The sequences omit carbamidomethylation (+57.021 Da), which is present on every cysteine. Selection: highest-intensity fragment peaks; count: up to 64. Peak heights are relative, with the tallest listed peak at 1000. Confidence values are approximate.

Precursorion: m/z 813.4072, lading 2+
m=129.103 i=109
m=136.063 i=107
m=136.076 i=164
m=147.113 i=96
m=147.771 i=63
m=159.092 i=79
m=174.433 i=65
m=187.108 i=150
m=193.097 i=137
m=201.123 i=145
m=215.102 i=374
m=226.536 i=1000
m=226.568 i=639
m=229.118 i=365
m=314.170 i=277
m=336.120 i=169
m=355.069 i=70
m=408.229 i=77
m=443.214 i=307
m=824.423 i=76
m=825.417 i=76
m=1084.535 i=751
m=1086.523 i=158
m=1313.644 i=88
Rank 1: DVVEVPYSSLEGFGK
Confidence in the match: 0.99
Formula: C74H112N16O25
Monoisotopic mass: 1624.7985 Da
Share of listed intensity explained: 52%
Bonds covered: 7 of 14
Protein match: Purine nucleoside phosphorylase (FOMPIDRAFT_1022542, S8EE29)
Residues: 54-68
Precursor neutral mass: 1624.800 Da
Fragment matches:
  129.103 y1-H2O
  136.076 imm. Y
  147.113 y1
  187.108 a2
  201.123 internal-SL
  215.102 b2
  229.118 internal-VE
  314.170 b3
  408.229 y4
  443.214 b4
  824.423 y8
  1084.535 y10

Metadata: In terms of species, the sample is from Fomitopsis pinicola. The peptides result from digestion with trypsin. Acquisition instrument: Orbitrap Exploris 480.